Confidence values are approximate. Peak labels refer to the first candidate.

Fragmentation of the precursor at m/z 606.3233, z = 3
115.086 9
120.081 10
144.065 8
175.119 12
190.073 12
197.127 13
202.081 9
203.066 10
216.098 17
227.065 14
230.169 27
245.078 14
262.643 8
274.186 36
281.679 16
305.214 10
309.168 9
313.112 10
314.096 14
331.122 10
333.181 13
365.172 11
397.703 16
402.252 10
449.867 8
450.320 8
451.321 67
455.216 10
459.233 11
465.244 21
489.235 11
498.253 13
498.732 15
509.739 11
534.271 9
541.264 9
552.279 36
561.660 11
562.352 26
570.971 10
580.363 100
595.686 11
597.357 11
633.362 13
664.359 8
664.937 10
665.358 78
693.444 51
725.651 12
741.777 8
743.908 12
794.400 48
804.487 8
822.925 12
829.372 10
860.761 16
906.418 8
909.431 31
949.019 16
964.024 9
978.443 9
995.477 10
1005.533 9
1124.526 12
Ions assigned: [(451.321, "y1"), (580.363, "y2"), (693.444, "y3"), (465.244, "b1"), (552.279, "b2"), (665.358, "b3"), (794.400, "b4"), (909.431, "b5"), (1124.526, "b7"), (562.352, "y2-H2O"), (281.679, "y2-H2O^2+"), (804.487, "y4-NH3"), (402.252, "y4-H2O^2+"), (534.271, "b2-H2O"), (978.443, "b6-H2O"), (203.066, "internal DS"), (216.098, "internal SQ"), (227.065, "internal ED-H2O"), (245.078, "internal ED"), (313.112, "internal DSQ-H2O"), (331.122, "internal DSQ"), (305.214, "intact tag")]
Possible peptides:
- [TMTpro]-C[Carbamidomethyl]SLEDSQIEK[TMTpro]: 0.99
PTMs: a TMTpro tag on the N-terminus, carbamidomethylation on C1 and a TMTpro tag on K10
Chemical formula: C64[13C]14H131N15[15N]4O27S
Error: -2.9 ppm
Share of listed intensity explained: 55%
Specificity: one end was not made by the enzyme

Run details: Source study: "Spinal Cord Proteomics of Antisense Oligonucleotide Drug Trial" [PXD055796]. Sample source (organism): Homo sapiens. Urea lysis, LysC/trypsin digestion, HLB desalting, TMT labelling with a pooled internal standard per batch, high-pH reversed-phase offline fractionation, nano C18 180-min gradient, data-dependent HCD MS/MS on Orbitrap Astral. The sample: run type: fraction series; material: spinal cord tissue; extract: high-pH reversed-phase peptide fraction; fraction: 55. Protease for the digest: trypsin. Which instrument and fragmentation? Orbitrap Astral and HCD.